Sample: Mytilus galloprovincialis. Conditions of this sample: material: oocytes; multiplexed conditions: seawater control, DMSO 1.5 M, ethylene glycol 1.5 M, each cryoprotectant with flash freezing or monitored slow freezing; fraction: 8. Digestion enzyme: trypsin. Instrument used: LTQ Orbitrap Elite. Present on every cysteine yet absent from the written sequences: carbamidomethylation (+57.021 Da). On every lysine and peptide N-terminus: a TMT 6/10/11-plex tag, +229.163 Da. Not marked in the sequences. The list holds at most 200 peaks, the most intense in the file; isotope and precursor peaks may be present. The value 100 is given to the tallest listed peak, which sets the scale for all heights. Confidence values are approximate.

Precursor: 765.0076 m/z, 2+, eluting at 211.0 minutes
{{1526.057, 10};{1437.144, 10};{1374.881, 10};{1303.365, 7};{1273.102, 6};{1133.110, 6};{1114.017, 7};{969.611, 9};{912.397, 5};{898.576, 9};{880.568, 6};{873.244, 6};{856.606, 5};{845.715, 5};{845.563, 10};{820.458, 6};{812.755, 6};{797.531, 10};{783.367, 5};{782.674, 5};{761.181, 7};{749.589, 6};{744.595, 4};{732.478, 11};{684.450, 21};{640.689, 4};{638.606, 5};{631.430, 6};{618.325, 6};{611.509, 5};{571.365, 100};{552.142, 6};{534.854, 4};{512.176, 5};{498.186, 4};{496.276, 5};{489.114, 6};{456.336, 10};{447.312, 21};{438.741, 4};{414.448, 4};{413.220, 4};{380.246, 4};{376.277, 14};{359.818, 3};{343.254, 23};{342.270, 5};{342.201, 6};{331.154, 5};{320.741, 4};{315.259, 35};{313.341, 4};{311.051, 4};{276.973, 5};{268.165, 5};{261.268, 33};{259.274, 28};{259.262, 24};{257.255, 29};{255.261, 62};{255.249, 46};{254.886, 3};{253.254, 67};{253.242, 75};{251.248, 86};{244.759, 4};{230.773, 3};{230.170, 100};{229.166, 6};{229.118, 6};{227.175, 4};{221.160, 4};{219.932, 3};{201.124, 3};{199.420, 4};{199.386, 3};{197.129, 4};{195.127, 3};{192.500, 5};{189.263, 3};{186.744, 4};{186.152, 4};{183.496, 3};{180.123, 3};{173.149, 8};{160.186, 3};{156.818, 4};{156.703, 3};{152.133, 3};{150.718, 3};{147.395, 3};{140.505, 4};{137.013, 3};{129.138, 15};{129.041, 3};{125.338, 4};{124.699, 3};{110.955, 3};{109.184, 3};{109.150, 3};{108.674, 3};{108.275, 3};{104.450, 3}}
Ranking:
#1 ILDILTALAK, secure
Chemical formula: C66[13C]8H131N13[15N]2O18; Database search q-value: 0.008; Stretches of unproven order: none
Peak labels:
reporter ion 129.138
intact tag 230.170
a1 315.259
internal LDI 342.201
b1 343.254
y1 376.277
y2 447.312
b2 456.336
b3 571.365
y4 631.430
b4 684.450
y5 732.478
b5 797.531
y6 845.563
b6-18 880.568
b6 898.576
b7 969.611